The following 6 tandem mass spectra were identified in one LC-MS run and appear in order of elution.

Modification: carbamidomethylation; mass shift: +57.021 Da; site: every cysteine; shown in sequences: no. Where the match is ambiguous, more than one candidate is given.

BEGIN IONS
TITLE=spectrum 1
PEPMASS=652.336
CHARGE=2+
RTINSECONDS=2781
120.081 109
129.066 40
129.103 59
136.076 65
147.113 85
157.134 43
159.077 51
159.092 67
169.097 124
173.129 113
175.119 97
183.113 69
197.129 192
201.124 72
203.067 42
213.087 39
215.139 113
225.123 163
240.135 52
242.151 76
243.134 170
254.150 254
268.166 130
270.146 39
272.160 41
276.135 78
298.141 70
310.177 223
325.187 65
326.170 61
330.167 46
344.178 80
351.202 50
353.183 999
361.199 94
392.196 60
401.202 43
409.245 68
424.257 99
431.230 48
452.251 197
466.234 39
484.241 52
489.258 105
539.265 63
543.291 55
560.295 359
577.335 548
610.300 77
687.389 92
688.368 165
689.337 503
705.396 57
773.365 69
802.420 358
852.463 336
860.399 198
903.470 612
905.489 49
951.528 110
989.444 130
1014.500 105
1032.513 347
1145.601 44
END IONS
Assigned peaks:
175.119: y1 +R
361.199: y2 +W
489.258: y3 +Q
560.295: y4 +A
689.337: y5 +E
802.420: y6 +L
903.470: y7 +T
1032.513: y8 +E
1145.601: y9 +L
159.077: b2 +AS
272.160: b3 +L
401.202: b4 +E
1014.500: y8-H2O
254.150: b3-H2O
484.241: b5-H2O
330.167: internal SLE
159.092: imm W
Possible peptides:
#1 ASLETLEAQWR (confidence 99%)

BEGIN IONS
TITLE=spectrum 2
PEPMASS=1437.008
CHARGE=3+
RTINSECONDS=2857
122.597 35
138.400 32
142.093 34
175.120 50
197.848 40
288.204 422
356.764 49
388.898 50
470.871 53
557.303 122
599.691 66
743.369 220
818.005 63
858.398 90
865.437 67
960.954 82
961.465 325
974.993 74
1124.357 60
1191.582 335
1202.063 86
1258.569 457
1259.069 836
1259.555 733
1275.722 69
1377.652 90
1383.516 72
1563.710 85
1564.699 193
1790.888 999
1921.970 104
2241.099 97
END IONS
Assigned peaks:
175.120: y1 +R
288.204: y2 +L
557.303: y5 +PGD
743.369: y7 +GE
858.398: y8 +D
1191.582: y11 +PHV
1377.652: y13 +GE
1563.710: y15 +GE
960.954: y18 2+ +PFI
1258.569: y23 2+
1259.069: y23 2+ isotope
Possible peptides:
#1 (ac)-NEERTLEVEIEPGVRDGMEYPFIGEGEPHVDGEPGDLR (confidence 90%)

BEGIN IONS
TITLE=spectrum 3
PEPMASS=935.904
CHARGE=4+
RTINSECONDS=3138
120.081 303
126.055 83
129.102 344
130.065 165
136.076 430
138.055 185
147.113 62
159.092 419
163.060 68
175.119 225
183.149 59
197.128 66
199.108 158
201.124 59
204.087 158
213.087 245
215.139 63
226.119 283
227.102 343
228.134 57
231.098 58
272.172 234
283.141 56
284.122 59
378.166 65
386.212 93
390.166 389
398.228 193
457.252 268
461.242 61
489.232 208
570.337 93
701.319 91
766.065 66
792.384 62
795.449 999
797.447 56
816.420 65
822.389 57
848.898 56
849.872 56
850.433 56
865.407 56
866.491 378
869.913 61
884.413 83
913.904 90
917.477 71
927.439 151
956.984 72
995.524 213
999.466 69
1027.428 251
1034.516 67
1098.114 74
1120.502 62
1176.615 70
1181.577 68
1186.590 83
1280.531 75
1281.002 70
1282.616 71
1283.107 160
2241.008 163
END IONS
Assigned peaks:
175.119: y1 +R
272.172: y2 +P
386.212: y3 +N
457.252: y4 +A
570.337: y5 +I
795.449: y7 +PQ
398.228: y7 2+
866.491: y8 +A
995.524: y9 +E
227.102: b2 +PE
390.166: b3 +Y
489.232: b4 +V
701.319: b6 +PD
199.108: a2
461.242: a4
197.128: internal VP
213.087: internal PD
226.119: internal PQ
283.141: internal ANP
284.122: internal PDA
136.076: imm Y
159.092: imm W
Possible peptides:
#1 PEYVPDPDAEKPEDWDEDMDGEWEAPQIANPR (confidence 90%)

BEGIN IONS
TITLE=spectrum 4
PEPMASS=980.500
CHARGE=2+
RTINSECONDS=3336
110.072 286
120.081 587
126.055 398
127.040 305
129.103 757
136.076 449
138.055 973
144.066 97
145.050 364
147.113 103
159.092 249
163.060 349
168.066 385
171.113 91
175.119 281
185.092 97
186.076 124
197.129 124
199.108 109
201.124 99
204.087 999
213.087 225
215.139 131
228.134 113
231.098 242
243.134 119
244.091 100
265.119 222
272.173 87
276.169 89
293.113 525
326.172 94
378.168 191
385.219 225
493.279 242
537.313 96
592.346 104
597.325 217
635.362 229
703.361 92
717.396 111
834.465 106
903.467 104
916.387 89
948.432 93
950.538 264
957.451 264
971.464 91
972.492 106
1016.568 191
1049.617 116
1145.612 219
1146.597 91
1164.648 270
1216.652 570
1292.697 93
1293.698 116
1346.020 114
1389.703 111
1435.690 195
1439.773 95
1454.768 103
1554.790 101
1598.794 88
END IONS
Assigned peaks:
147.113: y1 +K
385.219: y3 +TH
635.362: y5 +HI
950.538: y8 +TTL
1049.617: y9 +V
1164.648: y10 +D
1292.697: y11 +Q
1439.773: y12 +F
1554.790: y13 +D
293.113: b2 +YE
129.103: y1-H2O
265.119: a2
110.072: imm H
120.081: imm F
136.076: imm Y
1293.698: y11 isotope
Possible peptides:
#1 YEIDFQDVTTLHITHK (confidence 99%)

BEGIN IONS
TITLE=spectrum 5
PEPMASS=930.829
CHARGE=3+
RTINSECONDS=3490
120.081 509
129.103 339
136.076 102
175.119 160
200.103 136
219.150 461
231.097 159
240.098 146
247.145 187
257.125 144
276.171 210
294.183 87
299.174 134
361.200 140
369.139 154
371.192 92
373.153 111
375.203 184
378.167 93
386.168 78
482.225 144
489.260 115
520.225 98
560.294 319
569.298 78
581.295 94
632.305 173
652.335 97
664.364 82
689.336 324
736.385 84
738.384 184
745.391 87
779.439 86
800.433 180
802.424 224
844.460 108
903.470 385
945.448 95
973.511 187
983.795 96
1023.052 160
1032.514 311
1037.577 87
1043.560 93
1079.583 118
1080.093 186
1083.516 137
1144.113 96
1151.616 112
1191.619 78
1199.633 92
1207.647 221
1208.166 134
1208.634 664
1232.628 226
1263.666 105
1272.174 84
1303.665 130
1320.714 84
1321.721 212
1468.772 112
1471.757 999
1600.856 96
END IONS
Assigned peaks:
175.119: y1 +R
361.200: y2 +W
489.260: y3 +Q
560.294: y4 +A
689.336: y5 +E
802.424: y6 +L
903.470: y7 +T
1032.514: y8 +E
1232.628: y10 +SL
1303.665: y11 +A
652.335: y11 2+
1471.757: y13 +PA
736.385: y13 2+
800.433: y14 2+ +K
973.511: y17 2+ +AQF
1023.052: y18 2+ +V
1079.583: y19 2+ +L
1144.113: y20 2+ +E
1272.174: y22 2+ +QQ
1321.721: y23 2+ +V
247.145: b2 +FV
375.203: b3 +Q
632.305: b5 +QE
745.391: b6 +L
844.460: b7 +V
1043.560: b9 +AQ
779.439: b14 2+
1199.633: y21-NH3 2+
1263.666: y22-NH3 2+
219.150: a2
200.103: internal AQ
231.097: internal ET
257.125: internal QQ
276.171: internal FK
299.174: internal VAQ
371.192: internal QEL
386.168: internal QQE
569.298: internal PAASLE
120.081: imm F
1080.093: y19 2+ isotope
Possible peptides:
#1 FVQQELVAQFKPAASLETLEAQWR via the M+1 peak (confidence 90%)

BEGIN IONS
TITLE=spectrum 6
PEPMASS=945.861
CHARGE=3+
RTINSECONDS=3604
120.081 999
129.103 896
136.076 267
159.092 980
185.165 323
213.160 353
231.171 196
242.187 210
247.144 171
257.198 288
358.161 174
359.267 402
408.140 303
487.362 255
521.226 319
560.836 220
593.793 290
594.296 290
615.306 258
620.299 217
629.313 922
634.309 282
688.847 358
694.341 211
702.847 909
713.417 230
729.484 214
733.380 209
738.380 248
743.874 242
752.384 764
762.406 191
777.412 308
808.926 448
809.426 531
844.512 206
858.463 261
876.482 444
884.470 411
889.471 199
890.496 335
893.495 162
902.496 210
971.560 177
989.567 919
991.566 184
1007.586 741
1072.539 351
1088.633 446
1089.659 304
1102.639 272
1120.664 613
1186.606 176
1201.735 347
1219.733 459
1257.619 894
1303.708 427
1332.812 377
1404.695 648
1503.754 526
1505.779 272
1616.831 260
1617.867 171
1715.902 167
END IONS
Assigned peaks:
231.171: y2 +VI
359.267: y3 +K
487.362: y4 +K
729.484: y6 +EL
844.512: y7 +D
1007.586: y8 +Y
1120.664: y9 +L
560.836: y9 2+
1219.733: y10 +V
1332.812: y11 +L
884.470: b8
1072.539: b10 +GM
593.793: b12 2+ +GG
1257.619: b13 +A
629.313: b13 2+
1404.695: b14 +F
702.847: b14 2+
1503.754: b15 +V
752.384: b15 2+
1616.831: b16 +L
808.926: b16 2+
1715.902: b17 +V
858.463: b17 2+
213.160: y2-H2O
989.567: y8-H2O
1102.639: y9-H2O
1201.735: y10-H2O
620.299: b13-H2O 2+
694.341: b14-NH3 2+
743.874: b15-NH3 2+
242.187: internal LK
247.144: internal FV
257.198: internal KK
358.161: internal DEL
408.140: internal YDE
521.226: internal LYDE
120.081: imm F
136.076: imm Y
159.092: imm W
594.296: b12 2+ isotope
809.426: b16 2+ isotope
Possible peptides:
#1 GAWSNVLRGMGGAFVLVLYDELKKVI (confidence 99%)

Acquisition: Organism of origin: Homo sapiens. How were the ions fragmented? By HCD.